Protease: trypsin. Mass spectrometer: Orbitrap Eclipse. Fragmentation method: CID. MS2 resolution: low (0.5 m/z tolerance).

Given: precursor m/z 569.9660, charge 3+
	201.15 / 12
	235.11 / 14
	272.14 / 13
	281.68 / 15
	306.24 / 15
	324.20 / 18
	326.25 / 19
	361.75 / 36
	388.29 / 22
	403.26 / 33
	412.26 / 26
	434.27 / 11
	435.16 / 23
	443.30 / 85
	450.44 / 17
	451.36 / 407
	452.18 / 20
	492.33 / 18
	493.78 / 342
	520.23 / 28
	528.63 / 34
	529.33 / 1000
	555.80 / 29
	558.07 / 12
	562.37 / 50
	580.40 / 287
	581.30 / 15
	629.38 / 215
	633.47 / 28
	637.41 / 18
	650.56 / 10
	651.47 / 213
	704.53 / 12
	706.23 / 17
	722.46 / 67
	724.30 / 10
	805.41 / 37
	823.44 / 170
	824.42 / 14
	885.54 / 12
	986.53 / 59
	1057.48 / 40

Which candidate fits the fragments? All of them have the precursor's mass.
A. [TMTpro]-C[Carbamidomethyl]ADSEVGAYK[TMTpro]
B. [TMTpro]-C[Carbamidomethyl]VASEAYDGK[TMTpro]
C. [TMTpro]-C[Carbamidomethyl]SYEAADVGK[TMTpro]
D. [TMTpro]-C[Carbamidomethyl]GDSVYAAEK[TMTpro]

Result: D, [TMTpro]-C[Carbamidomethyl]GDSVYAAEK[TMTpro]. Ion types: b and y; matched: 4 for A, 4 for B, 4 for C and 14 for D.

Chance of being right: 99%
Labelled peaks: 361.75 y4++; 403.26 b5-H2O++; 412.26 b5++; 443.30 y5++; 451.36 y1+; 452.18 y1+ iso1; 493.78 b6++; 520.23 b7-H2O++; 529.33 b7++; 555.80 b8-H2O++; 562.37 y2-H2O+; 580.40 y2+; 581.30 y2+ iso1; 629.38 b9++; 633.47 y3-H2O+; 651.47 y3+; 722.46 y4+; 805.41 b5-H2O+; 823.44 b5+; 824.42 b5+ iso1; 885.54 y5+; 986.53 b6+; 1057.48 b7+